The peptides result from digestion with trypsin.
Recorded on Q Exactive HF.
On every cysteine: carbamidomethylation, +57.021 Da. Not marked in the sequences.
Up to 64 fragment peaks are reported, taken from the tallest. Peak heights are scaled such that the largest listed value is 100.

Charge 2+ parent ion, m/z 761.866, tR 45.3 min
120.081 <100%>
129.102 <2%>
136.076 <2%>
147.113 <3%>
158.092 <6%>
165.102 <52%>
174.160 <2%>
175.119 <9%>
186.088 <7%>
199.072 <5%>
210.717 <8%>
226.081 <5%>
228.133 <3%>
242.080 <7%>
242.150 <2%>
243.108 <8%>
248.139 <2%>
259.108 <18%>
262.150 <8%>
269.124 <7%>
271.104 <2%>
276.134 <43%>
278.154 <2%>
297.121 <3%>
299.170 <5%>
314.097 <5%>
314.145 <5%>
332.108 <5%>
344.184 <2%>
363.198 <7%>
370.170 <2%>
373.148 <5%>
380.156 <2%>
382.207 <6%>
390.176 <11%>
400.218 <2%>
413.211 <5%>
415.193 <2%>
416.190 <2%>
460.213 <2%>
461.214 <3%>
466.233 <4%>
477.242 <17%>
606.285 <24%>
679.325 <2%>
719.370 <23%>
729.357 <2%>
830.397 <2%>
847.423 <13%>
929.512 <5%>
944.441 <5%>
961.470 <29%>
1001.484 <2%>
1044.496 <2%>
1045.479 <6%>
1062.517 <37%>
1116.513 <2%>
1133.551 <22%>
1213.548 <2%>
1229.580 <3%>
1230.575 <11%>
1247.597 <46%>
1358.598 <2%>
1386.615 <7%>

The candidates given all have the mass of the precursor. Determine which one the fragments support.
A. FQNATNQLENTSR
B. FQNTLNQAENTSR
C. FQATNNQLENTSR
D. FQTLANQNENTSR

Answer A: FQNATNQLENTSR. Matches among the b and y ions: 14 for A, 10 for B, 10 for C and 7 for D.

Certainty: high, 99%
Annotated peaks: immonium F (120.081), y1-NH3 (158.092), y1 (175.119), NA internal (186.088), QL internal (242.150), QN internal (243.108), a2 (248.139), b2-NH3 (259.108), y2 (262.150), b2 (276.134), QNA internal (314.145), y3 (363.198), b3-NH3 (373.148), b3 (390.176), QNAT internal (415.193), y4-NH3 (460.213), b4 (461.214), y4 (477.242), y5 (606.285), y12-H2O²⁺ (679.325), y6 (719.370), y7-NH3 (830.397), y7 (847.423), y8-NH3 (944.441), y8 (961.470), y9-H2O (1044.496), y9-NH3 (1045.479), y9 (1062.517), y10 (1133.551), y11-H2O (1229.580), y11-NH3 (1230.575), y11 (1247.597)